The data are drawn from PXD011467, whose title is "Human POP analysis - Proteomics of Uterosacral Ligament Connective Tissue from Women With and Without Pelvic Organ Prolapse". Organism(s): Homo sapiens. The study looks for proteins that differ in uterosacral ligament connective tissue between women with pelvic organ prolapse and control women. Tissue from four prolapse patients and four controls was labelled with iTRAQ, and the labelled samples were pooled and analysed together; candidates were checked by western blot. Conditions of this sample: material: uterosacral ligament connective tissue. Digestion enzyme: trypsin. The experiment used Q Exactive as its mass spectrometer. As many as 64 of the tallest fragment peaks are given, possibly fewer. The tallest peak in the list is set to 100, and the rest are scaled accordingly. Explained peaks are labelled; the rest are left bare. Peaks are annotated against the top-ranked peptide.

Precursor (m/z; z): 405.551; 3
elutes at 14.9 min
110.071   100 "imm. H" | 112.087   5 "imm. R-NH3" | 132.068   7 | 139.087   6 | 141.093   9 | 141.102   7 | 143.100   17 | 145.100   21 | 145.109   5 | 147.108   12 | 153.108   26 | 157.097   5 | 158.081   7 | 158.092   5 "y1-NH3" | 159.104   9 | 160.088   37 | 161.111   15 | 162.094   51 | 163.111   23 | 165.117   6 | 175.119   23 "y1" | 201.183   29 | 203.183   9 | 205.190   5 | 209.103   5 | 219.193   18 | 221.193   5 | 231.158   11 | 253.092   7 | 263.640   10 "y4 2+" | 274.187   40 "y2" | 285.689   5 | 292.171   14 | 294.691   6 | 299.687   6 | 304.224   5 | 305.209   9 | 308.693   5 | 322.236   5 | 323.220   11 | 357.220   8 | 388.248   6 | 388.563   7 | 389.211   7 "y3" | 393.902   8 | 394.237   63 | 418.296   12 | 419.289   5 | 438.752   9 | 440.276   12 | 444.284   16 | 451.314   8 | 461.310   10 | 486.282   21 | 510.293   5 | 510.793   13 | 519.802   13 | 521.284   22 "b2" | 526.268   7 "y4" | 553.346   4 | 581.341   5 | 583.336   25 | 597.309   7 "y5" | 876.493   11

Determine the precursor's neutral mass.
1213.631 Da, where the mass equals 3 times (m/z − 1.00728).

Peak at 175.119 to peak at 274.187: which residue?
The spacing of 99.068 matches valine (V), whose residue mass is 99.068.

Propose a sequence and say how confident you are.
(+304.21)-TDPAHDVR (confidence 99%)

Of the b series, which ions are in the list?
b2.

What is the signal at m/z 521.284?
m/z 521.284 is assigned as b2, that is, the first 2 residues (TD), charge 1+.